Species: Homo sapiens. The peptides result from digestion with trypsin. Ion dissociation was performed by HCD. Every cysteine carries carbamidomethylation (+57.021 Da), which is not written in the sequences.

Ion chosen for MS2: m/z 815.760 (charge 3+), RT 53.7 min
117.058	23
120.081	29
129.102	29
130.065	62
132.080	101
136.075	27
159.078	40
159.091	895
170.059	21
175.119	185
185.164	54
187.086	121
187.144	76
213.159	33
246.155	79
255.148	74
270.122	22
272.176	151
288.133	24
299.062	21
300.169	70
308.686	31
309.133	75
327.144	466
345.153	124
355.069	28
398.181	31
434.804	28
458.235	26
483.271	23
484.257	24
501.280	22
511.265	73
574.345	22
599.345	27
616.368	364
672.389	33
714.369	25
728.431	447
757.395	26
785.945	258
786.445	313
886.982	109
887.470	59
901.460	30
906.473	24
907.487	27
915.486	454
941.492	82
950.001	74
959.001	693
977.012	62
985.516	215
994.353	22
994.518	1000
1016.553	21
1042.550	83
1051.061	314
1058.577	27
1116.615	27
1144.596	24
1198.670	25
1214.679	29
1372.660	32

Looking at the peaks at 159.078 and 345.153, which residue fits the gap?
A residue mass of 186.079, that of tryptophan (W), matches the observed gap of 186.075.

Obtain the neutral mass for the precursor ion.
That works out to 2444.258 Da: (m/z − 1.00728) × 3.

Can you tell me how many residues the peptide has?
21 residues in total.

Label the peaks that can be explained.
175.12 y1 +R, 616.37 y4 +WVR, 308.69 y4++, 1214.68 y9, 728.43 y11++ +LK, 785.95 y12++ +D, 886.98 y14++ +SD, 915.49 y15++ +G, 959.00 y16++ +S, 994.52 y17++ +A, 1051.06 y18++ +L, 159.08 b2 +GT, 345.15 b3 +W, 458.24 b4 +L, 599.35 y4-NH3, 714.37 y5-NH3, 906.47 y15-H2O++, 950.00 y16-H2O++, 985.52 y17-H2O++, 1042.55 y18-NH3++, 327.14 b3-H2O, 511.27 b5-H2O, 270.12 int. TW-H2O, 272.18 int. WL-CO, 288.13 int. TW, 300.17 int. WL, 159.09 W immonium, 786.45 y12++ isotope

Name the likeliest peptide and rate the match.
GTWLASGSDDLKVVVWDWVRR
Confidence: firm, 99%